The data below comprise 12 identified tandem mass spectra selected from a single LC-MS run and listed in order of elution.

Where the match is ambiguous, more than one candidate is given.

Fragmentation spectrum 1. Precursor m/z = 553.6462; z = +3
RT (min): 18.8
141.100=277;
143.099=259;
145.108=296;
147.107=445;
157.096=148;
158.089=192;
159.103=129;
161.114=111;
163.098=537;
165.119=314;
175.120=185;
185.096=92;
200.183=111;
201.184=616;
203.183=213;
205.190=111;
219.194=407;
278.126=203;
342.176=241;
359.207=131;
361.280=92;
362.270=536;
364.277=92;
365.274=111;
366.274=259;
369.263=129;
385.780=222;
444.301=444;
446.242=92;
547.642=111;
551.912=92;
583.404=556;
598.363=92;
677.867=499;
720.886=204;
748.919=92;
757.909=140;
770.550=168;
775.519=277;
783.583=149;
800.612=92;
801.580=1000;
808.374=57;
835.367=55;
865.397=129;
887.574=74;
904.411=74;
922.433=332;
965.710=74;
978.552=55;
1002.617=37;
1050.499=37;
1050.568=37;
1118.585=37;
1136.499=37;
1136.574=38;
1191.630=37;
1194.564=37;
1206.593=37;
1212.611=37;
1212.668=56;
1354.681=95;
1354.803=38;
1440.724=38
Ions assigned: 175.120 is y1, 342.176 is y3-NH3, 359.207 is y3, 369.263 is b1 2+, 446.242 is y4, 547.642 is parent-H2O 3+, 598.363 is b7-H2O 2+, 808.374 is y8, 865.397 is y9, 904.411 is y10-H2O, 922.433 is y10
First choice: [+304.2054]-K[+304.2054]GGSTSSSPSR
Assignment confidence: strong
Other candidates: -
Modifications: an iTRAQ 8-plex tag on the N-terminus and an iTRAQ 8-plex tag on K1 | Precursor mass error: -2.5 ppm | Neutral mass: 1657.917 Da

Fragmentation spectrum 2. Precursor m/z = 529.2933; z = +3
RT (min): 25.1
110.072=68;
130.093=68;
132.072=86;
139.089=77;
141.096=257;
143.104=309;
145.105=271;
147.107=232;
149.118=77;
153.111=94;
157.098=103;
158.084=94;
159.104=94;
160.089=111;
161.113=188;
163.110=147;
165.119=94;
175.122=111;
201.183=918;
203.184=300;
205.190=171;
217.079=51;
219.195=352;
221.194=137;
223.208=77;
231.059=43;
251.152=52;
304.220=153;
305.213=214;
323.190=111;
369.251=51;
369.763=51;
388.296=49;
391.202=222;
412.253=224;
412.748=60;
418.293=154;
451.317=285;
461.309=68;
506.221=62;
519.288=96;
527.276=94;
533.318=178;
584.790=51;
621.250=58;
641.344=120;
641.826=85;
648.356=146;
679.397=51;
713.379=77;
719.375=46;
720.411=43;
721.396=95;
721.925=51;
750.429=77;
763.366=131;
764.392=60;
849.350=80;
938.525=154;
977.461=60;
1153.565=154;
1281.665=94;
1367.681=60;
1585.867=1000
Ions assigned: 305.213 is cleaved tag, 412.253 is y4 2+, 418.293 is b1, 451.317 is y1, 527.276 is y6 2+, 533.318 is b2, 584.790 is y7 2+, 648.356 is b3, 763.366 is b4, 938.525 is y5, 1585.867 is parent
First choice: [+304.2054]-LDDDSERK[+304.2054]
Assignment confidence: very strong
Other candidates: -
Modifications: an iTRAQ 8-plex tag on the N-terminus and an iTRAQ 8-plex tag on K8 | Precursor mass error: +0.8 ppm | Neutral mass: 1584.858 Da

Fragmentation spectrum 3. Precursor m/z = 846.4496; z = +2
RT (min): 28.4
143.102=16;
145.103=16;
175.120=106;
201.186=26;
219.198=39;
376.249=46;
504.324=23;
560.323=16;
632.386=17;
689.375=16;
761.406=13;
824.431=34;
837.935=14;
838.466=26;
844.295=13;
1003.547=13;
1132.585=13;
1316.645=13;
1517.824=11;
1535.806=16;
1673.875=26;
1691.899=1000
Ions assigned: 175.120 is y1, 376.249 is b1, 560.323 is y4, 689.375 is y5, 761.406 is b4, 837.935 is parent-NH3 2+, 1003.547 is b6, 1132.585 is b7, 1316.645 is y10, 1691.899 is parent
First choice: [+304.2054]-AQQELEEQTRR
Assignment confidence: very strong
Other candidates: -
Modifications: an iTRAQ 8-plex tag on the N-terminus | Precursor mass error: -3.5 ppm | Neutral mass: 1690.885 Da

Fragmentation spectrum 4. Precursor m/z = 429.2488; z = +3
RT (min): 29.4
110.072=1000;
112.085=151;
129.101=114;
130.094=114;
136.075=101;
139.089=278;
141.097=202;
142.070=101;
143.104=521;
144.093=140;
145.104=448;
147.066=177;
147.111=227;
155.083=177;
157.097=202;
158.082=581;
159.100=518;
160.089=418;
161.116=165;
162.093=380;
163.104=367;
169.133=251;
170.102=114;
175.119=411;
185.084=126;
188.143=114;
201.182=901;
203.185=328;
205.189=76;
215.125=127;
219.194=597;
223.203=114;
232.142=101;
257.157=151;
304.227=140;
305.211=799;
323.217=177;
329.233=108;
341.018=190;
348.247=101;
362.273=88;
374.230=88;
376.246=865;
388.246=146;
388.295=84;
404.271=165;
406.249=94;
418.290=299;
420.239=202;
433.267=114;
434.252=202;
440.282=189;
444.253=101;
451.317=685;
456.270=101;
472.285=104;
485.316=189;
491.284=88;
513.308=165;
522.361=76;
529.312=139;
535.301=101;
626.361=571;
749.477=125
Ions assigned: 110.072 is imm H, 175.119 is y1, 257.157 is b2 2+, 305.211 is cleaved tag, 376.246 is b1, 472.285 is y4, 485.316 is a2, 513.308 is b2, 529.312 is y5, 626.361 is y6
First choice: [+304.2054]-AHFPGPVTR
Assignment confidence: very strong
Other candidates: -
Modifications: an iTRAQ 8-plex tag on the N-terminus | Precursor mass error: +0.0 ppm | Neutral mass: 1284.725 Da

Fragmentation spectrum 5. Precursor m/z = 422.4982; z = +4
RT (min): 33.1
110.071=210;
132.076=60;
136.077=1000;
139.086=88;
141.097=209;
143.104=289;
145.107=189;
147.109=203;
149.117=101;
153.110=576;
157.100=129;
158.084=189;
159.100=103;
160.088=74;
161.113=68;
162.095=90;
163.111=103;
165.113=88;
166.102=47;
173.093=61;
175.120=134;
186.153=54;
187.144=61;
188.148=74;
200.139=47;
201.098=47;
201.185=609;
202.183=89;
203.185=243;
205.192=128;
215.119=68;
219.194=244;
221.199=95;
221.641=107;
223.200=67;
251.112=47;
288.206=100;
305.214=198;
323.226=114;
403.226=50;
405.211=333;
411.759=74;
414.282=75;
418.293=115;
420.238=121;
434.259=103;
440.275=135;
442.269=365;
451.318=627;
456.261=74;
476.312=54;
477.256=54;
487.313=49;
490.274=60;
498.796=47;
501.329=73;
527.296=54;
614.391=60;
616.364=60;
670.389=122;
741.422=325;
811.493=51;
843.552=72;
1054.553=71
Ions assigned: 305.214 is cleaved tag, 434.259 is b1, 451.318 is y1, 490.274 is b5 2+
First choice: [+304.2054]-ERFIEQEK[+304.2054]
Assignment confidence: strong
Other candidates: -
Modifications: an iTRAQ 8-plex tag on the N-terminus and an iTRAQ 8-plex tag on K8 | Precursor mass error: +4.4 ppm | Neutral mass: 1685.964 Da

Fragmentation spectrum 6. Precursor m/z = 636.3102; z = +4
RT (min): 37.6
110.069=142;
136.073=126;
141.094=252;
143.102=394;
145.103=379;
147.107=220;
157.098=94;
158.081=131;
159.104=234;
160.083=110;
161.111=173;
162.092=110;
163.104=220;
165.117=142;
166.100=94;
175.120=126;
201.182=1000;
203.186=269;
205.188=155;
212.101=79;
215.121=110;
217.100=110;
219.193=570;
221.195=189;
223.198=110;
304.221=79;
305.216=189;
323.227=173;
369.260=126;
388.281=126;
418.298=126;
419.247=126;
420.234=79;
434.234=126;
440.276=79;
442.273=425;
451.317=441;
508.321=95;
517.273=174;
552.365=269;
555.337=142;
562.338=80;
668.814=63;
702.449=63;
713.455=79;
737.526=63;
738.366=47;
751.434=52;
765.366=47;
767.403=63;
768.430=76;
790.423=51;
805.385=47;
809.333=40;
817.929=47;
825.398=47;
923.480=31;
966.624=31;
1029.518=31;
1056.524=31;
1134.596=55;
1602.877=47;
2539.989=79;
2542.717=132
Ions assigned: 110.069 is imm H, 442.273 is b1, 451.317 is y1, 517.273 is b6 2+, 552.365 is y2, 668.814 is b9 2+, 768.430 is y4, 805.385 is b12-H2O 2+, 1134.596 is b7
First choice: [+304.2054]-HIFSEDTSDFSGM[+15.9949]SETK[+304.2054]
Assignment confidence: strong
Other candidates: -
Modifications: an iTRAQ 8-plex tag on the N-terminus, oxidation on M13 and an iTRAQ 8-plex tag on K17 | Precursor mass error: -1.5 ppm | Neutral mass: 2541.212 Da

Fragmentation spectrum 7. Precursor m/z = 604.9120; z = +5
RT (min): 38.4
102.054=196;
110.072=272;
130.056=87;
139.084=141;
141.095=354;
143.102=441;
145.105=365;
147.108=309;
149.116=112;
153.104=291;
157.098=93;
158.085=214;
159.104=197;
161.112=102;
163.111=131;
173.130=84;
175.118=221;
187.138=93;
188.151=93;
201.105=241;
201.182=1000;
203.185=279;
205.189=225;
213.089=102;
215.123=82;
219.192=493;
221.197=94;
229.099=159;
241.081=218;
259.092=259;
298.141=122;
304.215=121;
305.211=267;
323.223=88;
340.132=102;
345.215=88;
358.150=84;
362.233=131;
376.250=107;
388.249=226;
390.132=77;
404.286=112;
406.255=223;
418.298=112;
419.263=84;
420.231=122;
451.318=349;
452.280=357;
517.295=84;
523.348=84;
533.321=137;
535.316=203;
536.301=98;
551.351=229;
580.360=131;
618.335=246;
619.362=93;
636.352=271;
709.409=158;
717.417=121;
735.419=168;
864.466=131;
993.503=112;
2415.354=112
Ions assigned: 102.054 is imm E, 305.211 is cleaved tag, 406.255 is b1, 451.318 is y1, 517.295 is b2-H2O, 580.360 is y2, 618.335 is b3-H2O, 636.352 is b3, 709.409 is y3, 717.417 is b4-H2O, 735.419 is b4, 864.466 is b5, 993.503 is b6
First choice: [+304.2054]-TETVEEPMEEEEAAK[+304.2054]EEK[+304.2054]
Assignment confidence: strong
Other candidates: -
Modifications: an iTRAQ 8-plex tag on the N-terminus, an iTRAQ 8-plex tag on K15 and an iTRAQ 8-plex tag on K18 | Precursor mass error: -2.5 ppm | Neutral mass: 3019.524 Da

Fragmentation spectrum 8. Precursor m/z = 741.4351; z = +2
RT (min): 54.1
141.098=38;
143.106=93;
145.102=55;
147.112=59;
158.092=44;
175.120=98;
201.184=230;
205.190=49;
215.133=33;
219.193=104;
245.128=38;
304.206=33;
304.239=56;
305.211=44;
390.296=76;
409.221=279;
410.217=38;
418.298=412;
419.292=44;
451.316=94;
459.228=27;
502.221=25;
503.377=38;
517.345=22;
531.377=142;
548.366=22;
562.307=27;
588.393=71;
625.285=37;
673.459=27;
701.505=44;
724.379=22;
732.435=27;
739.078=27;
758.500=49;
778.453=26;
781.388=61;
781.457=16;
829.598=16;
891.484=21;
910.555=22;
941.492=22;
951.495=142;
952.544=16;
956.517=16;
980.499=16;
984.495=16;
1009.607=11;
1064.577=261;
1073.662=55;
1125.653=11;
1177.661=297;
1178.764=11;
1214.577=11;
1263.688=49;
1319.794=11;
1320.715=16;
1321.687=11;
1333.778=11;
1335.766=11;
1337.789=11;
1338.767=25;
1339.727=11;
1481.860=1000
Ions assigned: 158.092 is y1-NH3, 175.120 is y1, 245.128 is y2-NH3, 305.211 is cleaved tag, 390.296 is a1, 409.221 is y3, 418.298 is b1, 531.377 is b2, 588.393 is b3, 625.285 is y5, 732.435 is parent-H2O 2+, 758.500 is b5, 781.388 is y7, 951.495 is y9, 1064.577 is y10, 1073.662 is b8, 1481.860 is parent
First choice: [+304.2054]-LLGLGVTDFSR
Assignment confidence: very strong
Other candidates: -
Modifications: an iTRAQ 8-plex tag on the N-terminus | Precursor mass error: +0.0 ppm | Neutral mass: 1480.856 Da

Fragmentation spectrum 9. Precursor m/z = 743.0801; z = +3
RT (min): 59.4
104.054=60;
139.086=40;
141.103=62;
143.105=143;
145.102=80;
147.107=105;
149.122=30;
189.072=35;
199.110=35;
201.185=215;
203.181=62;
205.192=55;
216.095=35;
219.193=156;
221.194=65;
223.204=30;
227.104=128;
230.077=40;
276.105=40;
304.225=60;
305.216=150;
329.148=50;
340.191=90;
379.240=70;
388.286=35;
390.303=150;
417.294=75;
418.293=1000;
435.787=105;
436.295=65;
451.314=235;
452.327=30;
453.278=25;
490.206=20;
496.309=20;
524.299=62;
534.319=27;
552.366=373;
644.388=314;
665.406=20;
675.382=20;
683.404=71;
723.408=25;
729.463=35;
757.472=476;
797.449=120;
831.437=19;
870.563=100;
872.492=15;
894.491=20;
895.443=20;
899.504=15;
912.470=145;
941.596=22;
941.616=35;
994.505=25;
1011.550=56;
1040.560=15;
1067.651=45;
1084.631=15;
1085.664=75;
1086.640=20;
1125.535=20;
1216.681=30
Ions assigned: 104.054 is imm M, 216.095 is int ASG, 227.104 is int PE, 230.077 is int DN, 390.303 is a1, 418.293 is b1, 451.314 is y1, 552.366 is y2, 644.388 is b3, 665.406 is y3-H2O, 683.404 is y3, 757.472 is b4, 797.449 is y4, 870.563 is b5, 895.443 is y5-NH3, 912.470 is y5, 941.596 is b6, 994.505 is y6-NH3, 1011.550 is y6, 1067.651 is b8-H2O, 1085.664 is b8, 1216.681 is b9
First choice: [+304.2054]-IPELLASGMVDNMTK[+304.2054]
Assignment confidence: very strong
Other candidates: -
Modifications: an iTRAQ 8-plex tag on the N-terminus and an iTRAQ 8-plex tag on K15 | Precursor mass error: -1.3 ppm | Neutral mass: 2226.218 Da

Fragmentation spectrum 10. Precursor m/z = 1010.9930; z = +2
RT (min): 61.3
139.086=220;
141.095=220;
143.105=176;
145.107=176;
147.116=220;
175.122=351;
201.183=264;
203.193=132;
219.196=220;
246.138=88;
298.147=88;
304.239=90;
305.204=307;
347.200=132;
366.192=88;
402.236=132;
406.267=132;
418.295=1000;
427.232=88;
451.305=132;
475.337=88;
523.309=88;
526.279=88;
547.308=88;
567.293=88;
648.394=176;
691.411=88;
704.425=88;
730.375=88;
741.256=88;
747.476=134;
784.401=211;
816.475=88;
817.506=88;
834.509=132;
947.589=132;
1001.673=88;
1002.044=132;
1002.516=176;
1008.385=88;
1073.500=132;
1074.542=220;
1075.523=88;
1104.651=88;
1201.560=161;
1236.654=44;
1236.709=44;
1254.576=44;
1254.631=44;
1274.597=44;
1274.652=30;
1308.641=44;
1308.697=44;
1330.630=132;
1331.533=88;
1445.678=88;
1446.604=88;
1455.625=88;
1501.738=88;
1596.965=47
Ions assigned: 175.122 is y1, 347.200 is y3, 418.295 is b1, 704.425 is y6, 1201.560 is y10, 1330.630 is y11
First choice: [+304.2054]-LGTDESC[+45.9877]FNMILATR
Assignment confidence: strong
Other candidates: -
Modifications: an iTRAQ 8-plex tag on the N-terminus and methylthio (MMTS) blocking on C7 | Precursor mass error: -1.0 ppm | Neutral mass: 2019.971 Da

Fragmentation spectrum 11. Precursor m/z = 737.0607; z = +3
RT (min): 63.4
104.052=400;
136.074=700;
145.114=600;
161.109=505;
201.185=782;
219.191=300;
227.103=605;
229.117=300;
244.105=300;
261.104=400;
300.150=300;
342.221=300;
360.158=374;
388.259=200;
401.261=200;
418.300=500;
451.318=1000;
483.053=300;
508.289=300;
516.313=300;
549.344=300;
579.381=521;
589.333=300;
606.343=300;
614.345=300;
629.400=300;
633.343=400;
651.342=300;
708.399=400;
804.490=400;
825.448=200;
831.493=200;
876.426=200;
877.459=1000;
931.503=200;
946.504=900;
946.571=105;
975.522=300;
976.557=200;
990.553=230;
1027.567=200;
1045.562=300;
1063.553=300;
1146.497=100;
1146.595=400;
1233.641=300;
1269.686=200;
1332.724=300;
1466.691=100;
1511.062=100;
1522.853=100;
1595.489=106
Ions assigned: 104.052 is imm M, 360.158 is int MLD, 516.313 is y4, 629.400 is y5, 633.343 is b4-H2O, 877.459 is b6, 946.504 is y8, 1027.567 is y9-H2O, 1045.562 is y9, 1063.553 is b8, 1146.595 is b9-H2O, 1233.641 is y11, 1332.724 is y12
First choice: [+304.2054]-TGSTPEVSTVDAMLDLIR
Assignment confidence: strong
Other candidates: -
Modifications: an iTRAQ 8-plex tag on the N-terminus | Precursor mass error: -0.5 ppm | Neutral mass: 2208.160 Da

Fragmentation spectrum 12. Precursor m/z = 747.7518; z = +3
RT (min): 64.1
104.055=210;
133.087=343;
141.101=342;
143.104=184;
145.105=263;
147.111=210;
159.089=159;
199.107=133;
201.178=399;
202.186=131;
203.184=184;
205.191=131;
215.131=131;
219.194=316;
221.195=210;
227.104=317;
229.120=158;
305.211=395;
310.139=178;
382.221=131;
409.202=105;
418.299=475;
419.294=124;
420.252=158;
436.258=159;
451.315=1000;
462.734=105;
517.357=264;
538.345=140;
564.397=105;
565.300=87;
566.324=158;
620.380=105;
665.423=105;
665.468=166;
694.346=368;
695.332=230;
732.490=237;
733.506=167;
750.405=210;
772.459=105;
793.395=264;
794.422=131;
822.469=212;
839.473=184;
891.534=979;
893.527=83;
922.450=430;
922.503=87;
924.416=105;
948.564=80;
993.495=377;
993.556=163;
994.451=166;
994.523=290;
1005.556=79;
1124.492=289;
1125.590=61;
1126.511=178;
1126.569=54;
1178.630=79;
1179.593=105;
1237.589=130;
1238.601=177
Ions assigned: 104.055 is imm M, 305.211 is cleaved tag, 436.258 is b1, 451.315 is y1, 564.397 is y2, 565.300 is b2, 694.346 is b3, 793.395 is b4, 891.534 is y5, 922.450 is b5, 993.495 is b6, 1237.589 is b8, 1238.601 is b8 13C
First choice: [+304.2054]-MEEVEAMLLPETLK[+304.2054]
Assignment confidence: very strong
Other candidates: -
Modifications: an iTRAQ 8-plex tag on the N-terminus and an iTRAQ 8-plex tag on K14 | Precursor mass error: +3.5 ppm | Neutral mass: 2240.234 Da

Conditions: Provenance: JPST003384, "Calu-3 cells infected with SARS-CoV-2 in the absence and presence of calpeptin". The biological material was derived from Homo sapiens. Proteolysis was carried out with trypsin. Measured on TripleTOF 5600.